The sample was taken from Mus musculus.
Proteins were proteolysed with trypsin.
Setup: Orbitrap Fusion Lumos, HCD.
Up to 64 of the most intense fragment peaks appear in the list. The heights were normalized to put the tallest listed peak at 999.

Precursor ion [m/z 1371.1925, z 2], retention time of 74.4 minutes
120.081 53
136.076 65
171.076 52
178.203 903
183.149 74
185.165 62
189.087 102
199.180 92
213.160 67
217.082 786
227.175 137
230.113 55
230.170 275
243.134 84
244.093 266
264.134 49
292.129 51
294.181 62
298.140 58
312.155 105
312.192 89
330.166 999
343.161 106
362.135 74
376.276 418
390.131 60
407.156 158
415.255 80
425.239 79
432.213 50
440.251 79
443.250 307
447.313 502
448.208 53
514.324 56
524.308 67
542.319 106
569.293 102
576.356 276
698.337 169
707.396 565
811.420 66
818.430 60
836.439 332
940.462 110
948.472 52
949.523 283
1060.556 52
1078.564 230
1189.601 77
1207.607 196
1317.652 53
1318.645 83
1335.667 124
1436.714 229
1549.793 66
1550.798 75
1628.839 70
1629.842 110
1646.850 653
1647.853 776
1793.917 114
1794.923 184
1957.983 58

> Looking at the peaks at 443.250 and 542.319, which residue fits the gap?
A residue mass of 99.068, that of valine (V), matches the observed gap of 99.069.

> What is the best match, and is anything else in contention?
1. SELLVDQYFPLTQEELEMEAK[TMT6plex] (confident, 99%)

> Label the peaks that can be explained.
120.081	imm. F
136.076	imm. Y
185.165	int. LV-CO
189.087	a2
199.180	int. LL-CO
213.160	int. LV
217.082	b2
227.175	int. LL
230.113	int. TQ
230.170	cleaved tag
243.134	int. EL
244.093	int. DQ
264.134	int. QY-CO
292.129	int. QY
294.181	int. PLT-H2O
312.155	b3-H2O
312.192	int. PLT
330.166	b3
343.161	int. VDQ
376.276	y1
390.131	int. EME
407.156	int. DQY
415.255	a4
425.239	b4-H2O
440.251	int. PLTQ
443.250	b4
447.313	y2
514.324	a5
524.308	b5-H2O
542.319	b5
569.293	int. PLTQE
576.356	y3
698.337	int. PLTQEE
707.396	y4
818.430	y5-H2O
836.439	y5
948.472	b8
949.523	y6
1060.556	y7-H2O
1078.564	y7
1189.601	y8-H2O
1207.607	y8
1317.652	y9-H2O
1318.645	y9-NH3
1335.667	y9
1436.714	y10
1549.793	y11
1550.798	y11 isotope
1628.839	y12-H2O
1629.842	y12-H2O isotope
1646.850	y12
1647.853	y12 isotope
1793.917	y13
1794.923	y13 isotope

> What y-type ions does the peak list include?
y1, y2, y3, y4, y5, y6, y7, y8, y9, y10, y11, y12 and y13.

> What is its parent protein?
Perilipin-2 (Plin2, P43883), residues 181 to 201.